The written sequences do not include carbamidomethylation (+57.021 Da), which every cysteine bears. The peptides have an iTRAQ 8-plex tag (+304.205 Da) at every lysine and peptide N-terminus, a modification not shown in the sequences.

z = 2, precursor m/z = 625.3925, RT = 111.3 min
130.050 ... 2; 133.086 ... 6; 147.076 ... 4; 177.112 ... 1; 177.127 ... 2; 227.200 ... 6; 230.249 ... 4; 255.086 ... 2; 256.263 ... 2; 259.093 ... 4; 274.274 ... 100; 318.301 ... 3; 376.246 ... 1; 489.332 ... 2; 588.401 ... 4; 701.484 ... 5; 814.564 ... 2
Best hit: ALVLIAFAQ (highly likely)
Modified residues: only the fixed ones
Explained intensity: 14%
Cleavages seen: 6 of 8
Species: Homo sapiens
Termini: one end was not made by the enzyme
Residues the ladder does not order: A6-A8
Explained peaks: 130.050: y1-NH3+, 147.076: y1+, 376.246: b1+, 489.332: b2+, 588.401: b3+, 701.484: b4+, 814.564: b5+

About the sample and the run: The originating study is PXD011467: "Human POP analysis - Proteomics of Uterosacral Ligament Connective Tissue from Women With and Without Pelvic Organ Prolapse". Species sampled: Homo sapiens. The sample: material: uterosacral ligament connective tissue. Digestion: trypsin. Spectra from Q Exactive.